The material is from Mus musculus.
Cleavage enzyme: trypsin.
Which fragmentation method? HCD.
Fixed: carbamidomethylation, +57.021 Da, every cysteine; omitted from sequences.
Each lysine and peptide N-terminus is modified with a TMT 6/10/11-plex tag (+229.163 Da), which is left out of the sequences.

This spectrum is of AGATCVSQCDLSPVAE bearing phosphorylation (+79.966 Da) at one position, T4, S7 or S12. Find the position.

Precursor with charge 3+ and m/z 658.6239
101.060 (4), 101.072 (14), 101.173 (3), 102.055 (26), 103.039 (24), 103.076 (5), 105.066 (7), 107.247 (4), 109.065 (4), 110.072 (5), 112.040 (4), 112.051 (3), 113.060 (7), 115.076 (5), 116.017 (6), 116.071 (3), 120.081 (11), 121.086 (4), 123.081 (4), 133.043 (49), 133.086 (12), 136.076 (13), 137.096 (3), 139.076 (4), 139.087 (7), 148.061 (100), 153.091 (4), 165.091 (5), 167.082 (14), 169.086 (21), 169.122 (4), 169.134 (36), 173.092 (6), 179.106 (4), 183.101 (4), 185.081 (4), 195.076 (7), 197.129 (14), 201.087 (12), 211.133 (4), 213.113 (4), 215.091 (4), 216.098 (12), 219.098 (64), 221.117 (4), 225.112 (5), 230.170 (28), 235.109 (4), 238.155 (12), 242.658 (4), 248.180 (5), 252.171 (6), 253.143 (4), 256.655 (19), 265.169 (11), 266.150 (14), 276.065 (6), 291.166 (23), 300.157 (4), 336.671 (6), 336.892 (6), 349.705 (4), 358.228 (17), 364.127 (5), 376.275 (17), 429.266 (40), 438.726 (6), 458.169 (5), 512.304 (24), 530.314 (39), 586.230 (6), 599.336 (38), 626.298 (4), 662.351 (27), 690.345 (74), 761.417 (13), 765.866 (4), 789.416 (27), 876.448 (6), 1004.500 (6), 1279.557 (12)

S12 is the modified position, so the peptide reads AGATCVSQCDLS[Phospho]PVAE. Supporting ion data: b7 at 876.448, b8 at 1004.500 and b10 at 1279.557. Fit: S12, not S7. Fits S12, not T4: b4 at 530.314, b5 at 690.345 and b6 at 789.416.

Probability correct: 99%
Annotation:
148.061	y1 +E
219.098	y2 +A
358.228	b2 +AG
429.266	b3 +A
530.314	b4 +T
690.345	b5 +C
789.416	b6 +V
876.448	b7 +S
1004.500	b8 +Q
1279.557	b10 +CD
201.087	y2-H2O
300.157	y3-H2O
512.304	b4-H2O
662.351	a5
761.417	a6
364.127	internal S[Phospho]PV
101.072	Q immonium
102.055	E immonium
133.043	C(cam) immonium
230.170	whole tag